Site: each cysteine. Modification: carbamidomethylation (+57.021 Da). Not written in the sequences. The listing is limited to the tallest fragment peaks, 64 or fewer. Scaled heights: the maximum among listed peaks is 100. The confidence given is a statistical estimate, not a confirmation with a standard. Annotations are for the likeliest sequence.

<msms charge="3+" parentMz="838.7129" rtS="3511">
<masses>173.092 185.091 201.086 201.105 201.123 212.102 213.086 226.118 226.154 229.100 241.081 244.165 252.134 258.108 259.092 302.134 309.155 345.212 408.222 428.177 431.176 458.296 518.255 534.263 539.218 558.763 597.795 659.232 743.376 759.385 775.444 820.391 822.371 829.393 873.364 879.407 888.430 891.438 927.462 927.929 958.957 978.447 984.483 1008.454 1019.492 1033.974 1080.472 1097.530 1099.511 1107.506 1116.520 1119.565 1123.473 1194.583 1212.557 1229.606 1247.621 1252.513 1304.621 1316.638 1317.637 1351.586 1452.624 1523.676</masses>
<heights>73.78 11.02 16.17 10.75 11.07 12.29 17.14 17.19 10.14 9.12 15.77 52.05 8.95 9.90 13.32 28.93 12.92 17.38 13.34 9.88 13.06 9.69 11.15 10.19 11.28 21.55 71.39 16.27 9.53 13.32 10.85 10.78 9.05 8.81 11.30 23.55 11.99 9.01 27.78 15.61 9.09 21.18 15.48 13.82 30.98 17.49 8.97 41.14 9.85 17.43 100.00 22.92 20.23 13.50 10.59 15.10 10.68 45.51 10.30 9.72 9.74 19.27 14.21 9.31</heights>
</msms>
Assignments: 244.165 -> y2; 345.212 -> y3; 458.296 -> y4; 759.385 -> y7; 888.430 -> y8; 1116.520 -> y10; 558.763 -> y10²⁺; 1229.606 -> y11; 1316.638 -> y12; 927.929 -> y17²⁺; 978.447 -> y18²⁺; 173.092 -> b2; 302.134 -> b3; 431.176 -> b4; 226.154 -> y2-H2O; 1033.974 -> y19-NH3²⁺; 659.232 -> int PMEGED; 1317.637 -> y12+i
Assignment: TAEEQTSEGQHSIPMEGEDITPK (prob. 0.99)
PTMs: none
Chemical formula: C103H164N28O43S
Error: -2.3 ppm
Backbone bonds with an ion: 13 of 22
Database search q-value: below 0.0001
Protein: peptidylprolyl isomerase (FKBP4, A0A671VNT5)
Protein's organism: Sparus aurata
Probable co-eluting peptide: GPATVEDEPTEFEEK, 2+, precursor 839.38. Ions: 226.118 -> b3; 879.407 -> y7; 1008.454 -> y8; 1123.473 -> y9; 1252.513 -> y10; 1351.586 -> y11; 1452.624 -> y12; 1523.676 -> y13

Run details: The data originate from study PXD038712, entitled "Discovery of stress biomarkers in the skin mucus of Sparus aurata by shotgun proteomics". The sample material stems from Sparus aurata. The proteins had been digested by trypsin. The instrument used was Q Exactive.